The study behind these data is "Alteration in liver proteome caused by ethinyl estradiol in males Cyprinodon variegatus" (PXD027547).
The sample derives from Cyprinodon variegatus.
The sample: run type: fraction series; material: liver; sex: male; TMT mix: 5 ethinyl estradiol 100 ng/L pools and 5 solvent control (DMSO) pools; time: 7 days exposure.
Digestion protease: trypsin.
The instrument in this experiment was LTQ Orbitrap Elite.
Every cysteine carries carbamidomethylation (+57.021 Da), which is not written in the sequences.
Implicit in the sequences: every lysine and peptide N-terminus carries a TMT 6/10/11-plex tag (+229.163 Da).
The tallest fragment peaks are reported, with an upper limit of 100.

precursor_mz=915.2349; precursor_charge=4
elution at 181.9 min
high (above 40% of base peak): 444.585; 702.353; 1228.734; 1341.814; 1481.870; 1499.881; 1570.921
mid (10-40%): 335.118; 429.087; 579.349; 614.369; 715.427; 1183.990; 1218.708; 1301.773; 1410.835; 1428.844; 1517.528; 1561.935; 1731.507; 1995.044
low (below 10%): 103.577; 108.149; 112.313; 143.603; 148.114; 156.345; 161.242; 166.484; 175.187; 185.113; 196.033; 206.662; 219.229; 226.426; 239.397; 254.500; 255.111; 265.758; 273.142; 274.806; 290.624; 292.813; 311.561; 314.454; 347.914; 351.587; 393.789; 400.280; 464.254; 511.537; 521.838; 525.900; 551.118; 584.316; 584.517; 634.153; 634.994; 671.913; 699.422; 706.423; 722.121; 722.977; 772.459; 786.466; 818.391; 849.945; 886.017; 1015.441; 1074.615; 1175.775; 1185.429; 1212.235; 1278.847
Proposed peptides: {"DKQVIDAISAAISQTPGCSLLDVDPGASTNR": "good"}
Elemental formula: C149[13C]8H263N41[15N]2O54S
Calculated mass: 3656.9085 Da
Mass error: +0.5 ppm
Intensity explained: 44%
Backbone bonds with an ion: 9 of 30
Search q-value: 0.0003
Source protein: Formimidoyltransferase-cyclodeaminase (A0A3Q2GP33)
Species: Cyprinodon variegatus
Residues whose order the peaks leave open: D1-I5, I12-S13, Q14-D24, P25-R31
Peaks accounted for:
y7+	702.353
b5++	521.838
b6++	579.349
b7+	1228.734
b8+	1341.814
b9+	1428.844
b10+	1499.881
b11+	1570.921
b13++	886.017
b9-H2O+	1410.835
b10-H2O+	1481.870